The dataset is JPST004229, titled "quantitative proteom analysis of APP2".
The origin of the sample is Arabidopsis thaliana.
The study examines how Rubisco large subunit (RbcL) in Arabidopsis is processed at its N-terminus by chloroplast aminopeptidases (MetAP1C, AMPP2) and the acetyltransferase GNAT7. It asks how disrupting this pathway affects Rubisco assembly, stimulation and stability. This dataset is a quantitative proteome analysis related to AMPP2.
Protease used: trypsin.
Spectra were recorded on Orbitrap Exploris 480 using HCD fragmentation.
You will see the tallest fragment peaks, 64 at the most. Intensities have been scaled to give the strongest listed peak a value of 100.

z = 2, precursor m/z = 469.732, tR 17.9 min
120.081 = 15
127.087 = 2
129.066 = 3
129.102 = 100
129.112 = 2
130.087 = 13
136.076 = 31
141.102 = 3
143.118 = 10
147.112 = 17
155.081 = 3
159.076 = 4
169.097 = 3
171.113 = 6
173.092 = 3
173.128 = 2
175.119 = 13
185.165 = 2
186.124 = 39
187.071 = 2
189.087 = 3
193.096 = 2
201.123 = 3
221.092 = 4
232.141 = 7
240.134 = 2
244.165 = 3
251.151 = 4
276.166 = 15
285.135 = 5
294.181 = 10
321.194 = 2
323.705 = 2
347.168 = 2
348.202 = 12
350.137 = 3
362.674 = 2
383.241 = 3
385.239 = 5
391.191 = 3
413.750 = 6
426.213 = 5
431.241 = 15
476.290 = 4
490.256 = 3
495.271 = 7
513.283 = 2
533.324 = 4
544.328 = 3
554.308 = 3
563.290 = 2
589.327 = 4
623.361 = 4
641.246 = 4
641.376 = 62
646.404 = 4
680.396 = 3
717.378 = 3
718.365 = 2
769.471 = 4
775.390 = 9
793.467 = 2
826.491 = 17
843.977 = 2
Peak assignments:
| m/z | ion |
|---|---|
| 175.119 | y1 |
| 276.166 | y2 |
| 391.191 | y3 |
| 490.256 | y4 |
| 589.327 | y5 |
| 718.365 | y6 |
| 775.390 | y7 |
| 221.092 | b2 |
| 350.137 | b3 |
| 193.096 | a2 |
| 129.112 | Imm-R |
| 136.076 | Imm-Y |
Top candidate: YGEVVDTR, very high
Calculated mass: 937.4505 Da; Intensity explained: 17%; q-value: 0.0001; Stretches of unproven order: none